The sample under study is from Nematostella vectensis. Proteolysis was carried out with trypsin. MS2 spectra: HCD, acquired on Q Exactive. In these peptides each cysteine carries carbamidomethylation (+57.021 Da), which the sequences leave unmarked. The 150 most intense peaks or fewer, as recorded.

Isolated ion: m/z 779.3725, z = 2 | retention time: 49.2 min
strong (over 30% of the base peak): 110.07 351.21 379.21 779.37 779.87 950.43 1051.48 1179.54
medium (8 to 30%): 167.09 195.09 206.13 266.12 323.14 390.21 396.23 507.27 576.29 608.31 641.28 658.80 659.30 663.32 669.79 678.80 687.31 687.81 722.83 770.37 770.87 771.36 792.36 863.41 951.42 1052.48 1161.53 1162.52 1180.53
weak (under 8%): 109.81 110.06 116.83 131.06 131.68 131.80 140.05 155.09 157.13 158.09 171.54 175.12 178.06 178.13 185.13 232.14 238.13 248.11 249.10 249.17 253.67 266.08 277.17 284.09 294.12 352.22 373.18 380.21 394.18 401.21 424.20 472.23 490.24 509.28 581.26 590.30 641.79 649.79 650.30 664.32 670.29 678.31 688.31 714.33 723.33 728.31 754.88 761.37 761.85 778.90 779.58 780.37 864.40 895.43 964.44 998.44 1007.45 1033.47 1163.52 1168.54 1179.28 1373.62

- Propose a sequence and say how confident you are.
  {"LAGHQTSAESWGTGR": 0.99}

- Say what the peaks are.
  779.37 -> p++; 779.87 -> p++ 13C; 1051.48 -> y10; 1179.54 -> y11; 950.43 -> y9; 351.21 -> a4; 379.21 -> b4; 110.07 -> imm H; 658.80 -> y12++; 1052.48 -> y10 13C; 770.87 -> p-NH3++; 195.09 -> int. GH; 507.27 -> b5; 1180.53 -> y11 13C; 663.32 -> y6; 167.09 -> int. GH-CO; 1162.52 -> y11-NH3; 266.12 -> int. HQ; 770.37 -> p-H2O++; 659.30 -> y12++ 13C; 687.31 -> y13++; 323.14 -> int. GHQ; 390.21 -> y4; 687.81 -> y13++ 13C; 722.83 -> y14++; 792.36 -> y7; 863.41 -> y8; 1161.53 -> y11-H2O; 608.31 -> b6; 678.80 -> y13-NH3++; 576.29 -> y5; 1163.52 -> y11-NH3 13C; 394.18 -> int. AGHQ; 780.37 -> p++ 13C2; 590.30 -> b6-H2O; 678.31 -> y13-H2O++; 1033.47 -> y10-H2O; 175.12 -> y1; 238.13 -> int. HQ-CO; 352.22 -> a4 13C; 723.33 -> y14++ 13C; 1373.62 -> y13; 232.14 -> y2; 581.26 -> y11-H2O++; 864.40 -> y8 13C; 664.32 -> y6 13C; 380.21 -> b4 13C; 157.13 -> a2; 688.31 -> y13++ 13C2; 1168.54 -> b11; 895.43 -> b9; 424.20 -> int. GHQT; 373.18 -> y4-NH3; 185.13 -> b2; 964.44 -> b10-H2O; 490.24 -> b5-NH3; 649.79 -> y12-H2O++; 158.09 -> y1-NH3